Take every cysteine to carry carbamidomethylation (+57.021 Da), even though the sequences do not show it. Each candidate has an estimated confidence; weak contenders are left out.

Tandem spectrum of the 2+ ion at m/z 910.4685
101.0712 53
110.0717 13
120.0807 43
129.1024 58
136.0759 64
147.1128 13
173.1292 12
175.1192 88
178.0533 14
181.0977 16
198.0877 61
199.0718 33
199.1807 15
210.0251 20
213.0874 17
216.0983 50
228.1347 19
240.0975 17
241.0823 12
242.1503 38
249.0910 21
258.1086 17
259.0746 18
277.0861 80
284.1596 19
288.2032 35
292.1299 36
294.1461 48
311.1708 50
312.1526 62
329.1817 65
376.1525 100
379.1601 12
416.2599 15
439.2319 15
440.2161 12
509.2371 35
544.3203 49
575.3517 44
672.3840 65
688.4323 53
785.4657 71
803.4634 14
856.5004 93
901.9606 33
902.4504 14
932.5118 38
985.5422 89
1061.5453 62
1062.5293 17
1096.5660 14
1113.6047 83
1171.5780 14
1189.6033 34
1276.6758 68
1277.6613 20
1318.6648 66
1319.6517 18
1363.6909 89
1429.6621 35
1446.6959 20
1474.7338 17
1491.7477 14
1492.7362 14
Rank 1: QSLQSYQEALQQQIR (99%)
Molecular formula: C77H126N24O27; Calculated monoisotopic mass: 1818.9224 Da; Precursor error: +0.0 ppm; Intensity explained: 58%; Protein match: Centrosome and spindle pole-associated protein 1 (CSPP1, Q1MSJ5); Position in protein: 627-641; Precursor neutral mass: 1818.922 Da
Annotation:
| m/z | ion |
|---|---|
| 101.0712 | a1+ |
| 136.0759 | imm. Y |
| 175.1192 | y1+ |
| 198.0877 | b2-H2O+ |
| 199.0718 | b2-NH3+ |
| 216.0983 | b2+ |
| 240.0975 | internal QE-H2O |
| 242.1503 | internal LQ |
| 258.1086 | internal QE |
| 288.2032 | y2+ |
| 292.1299 | internal YQ |
| 311.1708 | b3-H2O+ |
| 312.1526 | b3-NH3+ |
| 329.1817 | b3+ |
| 379.1601 | internal QSY |
| 416.2599 | y3+ |
| 439.2319 | b4-H2O+ |
| 440.2161 | b4-NH3+ |
| 544.3203 | y4+ |
| 672.3840 | y5+ |
| 785.4657 | y6+ |
| 856.5004 | y7+ |
| 901.9606 | prec-NH3++ |
| 985.5422 | y8+ |
| 1096.5660 | y9-NH3+ |
| 1113.6047 | y9+ |
| 1276.6758 | y10+ |
| 1363.6909 | y11+ |
| 1474.7338 | y12-NH3+ |
| 1491.7477 | y12+ |

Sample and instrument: Organism(s): Homo sapiens. Sample conditions: material: purified centrosomes; extract: centrosome fraction; method: nanoLC-MS/MS, Q Exactive. Protein cleavage by trypsin. Precursor fragmentation: HCD.